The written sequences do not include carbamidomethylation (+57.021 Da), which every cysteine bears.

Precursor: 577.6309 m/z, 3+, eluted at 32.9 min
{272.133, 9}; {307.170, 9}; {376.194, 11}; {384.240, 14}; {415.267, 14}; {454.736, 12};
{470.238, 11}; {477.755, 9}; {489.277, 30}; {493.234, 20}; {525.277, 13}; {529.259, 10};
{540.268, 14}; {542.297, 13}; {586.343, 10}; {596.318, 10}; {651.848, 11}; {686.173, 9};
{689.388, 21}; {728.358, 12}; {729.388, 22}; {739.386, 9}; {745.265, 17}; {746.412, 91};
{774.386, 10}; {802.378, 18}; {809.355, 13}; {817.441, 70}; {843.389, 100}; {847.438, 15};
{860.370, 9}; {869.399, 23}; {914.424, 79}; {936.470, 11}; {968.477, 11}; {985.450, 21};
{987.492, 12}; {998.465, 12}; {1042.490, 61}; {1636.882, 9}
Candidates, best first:
- RINSAADDAAGLSISNR, 99%
Mods: none | Molecular formula: C69H119N25O27 | Error: +0.1 ppm | Bond coverage: 10 of 16
Interpreted peaks: 272.133 y2-NH3; 307.170 b6++; 376.194 y3; 384.240 b3; 489.277 y4; 493.234 b10++; 525.277 b5-NH3; 542.297 b5; 596.318 b6-NH3; 689.388 y6; 728.358 b7; 729.388 y7-NH3; 746.412 y7; 817.441 y8; 843.389 b8; 914.424 b9; 985.450 b10; 1042.490 b11

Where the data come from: Digestion enzyme: trypsin. Instrument = timsTOF Pro.